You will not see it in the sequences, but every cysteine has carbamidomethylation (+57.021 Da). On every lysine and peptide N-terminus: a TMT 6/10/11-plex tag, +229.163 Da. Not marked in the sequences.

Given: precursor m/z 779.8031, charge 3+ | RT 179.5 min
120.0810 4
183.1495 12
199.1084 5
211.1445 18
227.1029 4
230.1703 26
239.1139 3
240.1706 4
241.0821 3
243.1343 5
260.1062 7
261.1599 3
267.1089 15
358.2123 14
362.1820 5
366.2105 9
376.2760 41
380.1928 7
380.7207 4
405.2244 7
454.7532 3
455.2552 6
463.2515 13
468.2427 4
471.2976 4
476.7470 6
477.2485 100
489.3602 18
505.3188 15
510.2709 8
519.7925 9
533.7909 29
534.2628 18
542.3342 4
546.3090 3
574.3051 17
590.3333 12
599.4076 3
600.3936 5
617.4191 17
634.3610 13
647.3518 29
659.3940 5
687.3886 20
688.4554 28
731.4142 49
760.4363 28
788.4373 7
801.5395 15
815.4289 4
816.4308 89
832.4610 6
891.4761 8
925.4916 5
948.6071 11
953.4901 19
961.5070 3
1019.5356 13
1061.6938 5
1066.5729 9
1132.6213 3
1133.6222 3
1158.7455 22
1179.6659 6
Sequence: ENTIEHLLPLFLAQLK (0.99)
Mods: only the fixed ones | Theoretical neutral mass: 2336.3873 Da | Share of listed intensity explained: 68% | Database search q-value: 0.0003 | Species: Homo sapiens | Order taken from the database: E1-T3
Assigned peaks:
120.0810 4 imm F
183.1495 12 internal-LP-CO
199.1084 5 unknown
211.1445 18 internal-LP
227.1029 4 unknown
230.1703 26 whole tag
239.1139 3 internal-EH-CO
240.1706 4 unknown
241.0821 3 unknown
243.1343 5 internal-IE
260.1062 7 unknown
261.1599 3 internal-LF
267.1089 15 internal-EH
358.2123 14 internal-PLF
362.1820 5 internal-IEH-H2O
366.2105 9 unknown
376.2760 41 y1
380.1928 7 internal-IEH
380.7207 4 unknown
405.2244 7 unknown
454.7532 3 unknown
455.2552 6 unknown
463.2515 13 unknown
468.2427 4 b6-H2O^2
471.2976 4 internal-LPLF
476.7470 6 unknown
477.2485 100 b6^2
489.3602 18 y2
505.3188 15 unknown
510.2709 8 unknown
519.7925 9 unknown
533.7909 29 b7^2
534.2628 18 unknown
542.3342 4 internal-PLFLA
546.3090 3 a3
574.3051 17 b3
590.3333 12 b8^2
599.4076 3 y3-H2O
600.3936 5 y3-NH3
617.4191 17 y3
634.3610 13 unknown
647.3518 29 unknown
659.3940 5 a4
687.3886 20 b4
688.4554 28 y4
731.4142 49 unknown
760.4363 28 unknown
788.4373 7 a5
801.5395 15 y5
815.4289 4 unknown
816.4308 89 b5
832.4610 6 unknown
891.4761 8 unknown
925.4916 5 a6
948.6071 11 y6
953.4901 19 b6
961.5070 3 unknown
1019.5356 13 unknown
1061.6938 5 y7
1066.5729 9 b7
1132.6213 3 unknown
1133.6222 3 unknown
1158.7455 22 y8
1179.6659 6 b8

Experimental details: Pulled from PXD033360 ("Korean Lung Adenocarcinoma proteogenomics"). Derived from Homo sapiens. Experimental condition: material: lung tissue; clinical group: never-smoker lung adenocarcinoma without EGFR or ALK alteration; extract: tryptic peptides, high-pH reversed-phase fraction, global proteome; fraction: 23. Proteins were digested with trypsin. Peptides were fragmented with HCD and the spectra were recorded on Q Exactive.